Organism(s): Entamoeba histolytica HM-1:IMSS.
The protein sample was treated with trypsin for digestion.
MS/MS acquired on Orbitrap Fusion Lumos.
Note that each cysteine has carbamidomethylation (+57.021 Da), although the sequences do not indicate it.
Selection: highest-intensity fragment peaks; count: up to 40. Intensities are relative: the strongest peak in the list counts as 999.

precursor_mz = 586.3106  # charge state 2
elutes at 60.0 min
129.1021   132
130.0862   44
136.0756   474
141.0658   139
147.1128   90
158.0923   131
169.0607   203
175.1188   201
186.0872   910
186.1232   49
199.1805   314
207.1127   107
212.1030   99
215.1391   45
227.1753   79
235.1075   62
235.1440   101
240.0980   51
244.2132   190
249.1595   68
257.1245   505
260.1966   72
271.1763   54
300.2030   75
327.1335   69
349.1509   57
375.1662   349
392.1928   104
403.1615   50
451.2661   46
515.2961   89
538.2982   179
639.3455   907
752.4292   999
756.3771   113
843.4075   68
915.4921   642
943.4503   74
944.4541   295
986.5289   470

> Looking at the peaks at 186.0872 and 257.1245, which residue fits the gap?
The distance between the peaks is 71.0373, which fits the residue mass of alanine (A), 71.0371.

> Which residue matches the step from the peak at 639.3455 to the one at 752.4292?
The residue matching the gap of 113.0837 is leucine or isoleucine (L/I), residue mass 113.0841.

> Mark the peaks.
175.12 -> y1 +R, 451.27 -> y3 +YL, 538.30 -> y4 +S, 639.35 -> y5 +T, 752.43 -> y6 +I, 915.49 -> y7 +Y, 986.53 -> y8 +A, 186.09 -> b2 +AN, 257.12 -> b3 +A, 271.18 -> y2-NH3, 169.06 -> b2-NH3, 240.10 -> b3-NH3, 403.16 -> b4-NH3, 158.09 -> a2, 207.11 -> internal-AY-CO, 215.14 -> internal-IT, 235.11 -> internal-AY, 349.15 -> internal-NAY, 136.08 -> imm. Y

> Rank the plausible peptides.
ANAYITSYLR
Confidence: 99%